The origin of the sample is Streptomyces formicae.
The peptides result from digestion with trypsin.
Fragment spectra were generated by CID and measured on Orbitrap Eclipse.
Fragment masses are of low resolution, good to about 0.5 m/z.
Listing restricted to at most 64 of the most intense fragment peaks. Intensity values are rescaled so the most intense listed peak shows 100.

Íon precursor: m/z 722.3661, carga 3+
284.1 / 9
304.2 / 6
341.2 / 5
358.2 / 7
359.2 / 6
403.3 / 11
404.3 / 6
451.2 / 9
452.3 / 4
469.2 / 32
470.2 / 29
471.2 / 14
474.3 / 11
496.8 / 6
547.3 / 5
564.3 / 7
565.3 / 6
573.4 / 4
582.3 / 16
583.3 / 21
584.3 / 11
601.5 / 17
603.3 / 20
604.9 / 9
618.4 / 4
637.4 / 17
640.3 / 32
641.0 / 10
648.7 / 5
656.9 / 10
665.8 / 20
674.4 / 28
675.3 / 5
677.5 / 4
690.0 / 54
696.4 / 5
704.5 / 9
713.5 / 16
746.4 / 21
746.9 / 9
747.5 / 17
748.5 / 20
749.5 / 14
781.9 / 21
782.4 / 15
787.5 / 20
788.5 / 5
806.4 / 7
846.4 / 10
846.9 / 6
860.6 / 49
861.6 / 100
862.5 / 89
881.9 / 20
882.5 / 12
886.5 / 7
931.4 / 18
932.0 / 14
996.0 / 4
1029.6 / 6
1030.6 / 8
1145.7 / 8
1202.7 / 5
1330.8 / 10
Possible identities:
1) (+304.21)-ADWEWTDAVLAEAVER (probable, 90%)
Modified residues: a TMTpro tag on the N-terminus
Error: +0.2 ppm
Explained intensity: 31%
Bond coverage: 11 of 15
Protein match: L-cysteine:1D-myo-inositol 2-amino-2-deoxy-alpha-D-glucopyranoside ligase (mshC, A0A291Q4Y0)
Neutral mass: 2164.076 Da
Peak labels:
304.2 → y2
403.3 → y3
474.3 → y4
603.3 → y5
604.9 → b7++
640.3 → b8++
674.4 → y6
675.3 → y6 isotope
677.5 → b3
690.0 → b9++
746.4 → b10++
781.9 → b11++
787.5 → y7
806.4 → b4
846.4 → b12++
881.9 → b13++
886.5 → y8
931.4 → b14++
996.0 → b15++